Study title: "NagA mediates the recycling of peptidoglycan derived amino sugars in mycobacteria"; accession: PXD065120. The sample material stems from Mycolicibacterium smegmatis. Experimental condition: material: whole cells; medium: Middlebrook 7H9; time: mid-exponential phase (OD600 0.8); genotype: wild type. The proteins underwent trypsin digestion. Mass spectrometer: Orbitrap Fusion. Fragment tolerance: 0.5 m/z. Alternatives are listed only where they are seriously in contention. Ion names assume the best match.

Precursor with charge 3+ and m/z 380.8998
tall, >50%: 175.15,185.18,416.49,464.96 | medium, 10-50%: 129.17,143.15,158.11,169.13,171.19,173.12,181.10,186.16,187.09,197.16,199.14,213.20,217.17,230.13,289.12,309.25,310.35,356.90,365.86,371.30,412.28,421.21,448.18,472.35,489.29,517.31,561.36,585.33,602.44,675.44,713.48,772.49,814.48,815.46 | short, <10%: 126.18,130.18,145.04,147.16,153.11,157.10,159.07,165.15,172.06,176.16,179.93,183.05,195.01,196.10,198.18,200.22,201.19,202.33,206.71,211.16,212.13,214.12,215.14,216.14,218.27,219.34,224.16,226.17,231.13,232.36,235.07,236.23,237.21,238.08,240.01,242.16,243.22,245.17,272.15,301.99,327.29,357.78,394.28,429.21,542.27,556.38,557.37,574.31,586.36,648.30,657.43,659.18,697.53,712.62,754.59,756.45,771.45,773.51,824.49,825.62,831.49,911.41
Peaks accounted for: [(158.11, "y1-17"), (175.15, "y1"), (185.18, "a2"), (213.20, "b2"), (365.86, "y6(2+)"), (371.30, "y3-17"), (416.49, "y7(2+)"), (464.96, "y8(2+)"), (472.35, "y4-17"), (489.29, "y4"), (602.44, "y5"), (831.49, "y7")]
Potential peptides:
1. VLPTQITGRR, firm, 99%
PTMs: none
Formula: C49H89N17O14
Theoretical neutral mass: 1139.6775 Da
Mass error: +0.1 ppm
Explained intensity: 38%
Bonds covered: 6 of 9
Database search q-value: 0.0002
Protein's organism: Mycolicibacterium smegmatis
Precursor neutral mass: 1139.678 Da
Order taken from the database: V1-L2, T7-R9